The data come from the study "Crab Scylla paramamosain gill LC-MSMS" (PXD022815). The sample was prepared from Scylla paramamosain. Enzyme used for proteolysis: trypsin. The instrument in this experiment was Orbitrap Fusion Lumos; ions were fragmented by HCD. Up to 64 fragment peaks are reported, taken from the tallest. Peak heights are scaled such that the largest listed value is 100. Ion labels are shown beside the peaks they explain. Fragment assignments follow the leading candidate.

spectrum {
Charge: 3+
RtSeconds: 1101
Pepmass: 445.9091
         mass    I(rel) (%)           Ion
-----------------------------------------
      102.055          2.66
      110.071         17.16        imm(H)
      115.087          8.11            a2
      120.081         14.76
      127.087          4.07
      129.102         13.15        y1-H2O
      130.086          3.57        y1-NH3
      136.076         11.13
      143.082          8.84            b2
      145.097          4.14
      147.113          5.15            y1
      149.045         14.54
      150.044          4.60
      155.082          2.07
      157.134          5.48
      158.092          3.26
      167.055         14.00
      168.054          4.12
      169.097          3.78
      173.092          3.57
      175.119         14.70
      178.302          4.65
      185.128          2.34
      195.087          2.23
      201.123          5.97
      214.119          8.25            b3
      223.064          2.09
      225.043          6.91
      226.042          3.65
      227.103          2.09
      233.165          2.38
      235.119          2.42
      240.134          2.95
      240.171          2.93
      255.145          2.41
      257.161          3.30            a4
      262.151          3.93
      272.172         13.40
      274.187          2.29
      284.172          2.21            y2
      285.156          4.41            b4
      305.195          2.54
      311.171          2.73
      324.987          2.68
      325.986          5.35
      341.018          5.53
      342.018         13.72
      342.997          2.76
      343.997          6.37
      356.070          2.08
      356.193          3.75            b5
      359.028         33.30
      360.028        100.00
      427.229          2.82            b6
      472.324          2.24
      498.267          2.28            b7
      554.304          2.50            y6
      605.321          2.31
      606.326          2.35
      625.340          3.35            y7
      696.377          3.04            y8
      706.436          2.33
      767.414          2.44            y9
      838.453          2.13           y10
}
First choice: AAAAAAAAAAAAAAGHK
ID confidence: 99%
Could also be: none
Intensity explained: 21% | Bond coverage: 12 of 16 | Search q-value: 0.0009 | Protein match: 60S ribosomal protein L36 (O3P69_003911, A0AAW0UI26) | Position in protein: 100-116 | Organism: Scylla paramamosain | Measured neutral mass: 1334.705 Da | Order taken from the database: A12-G15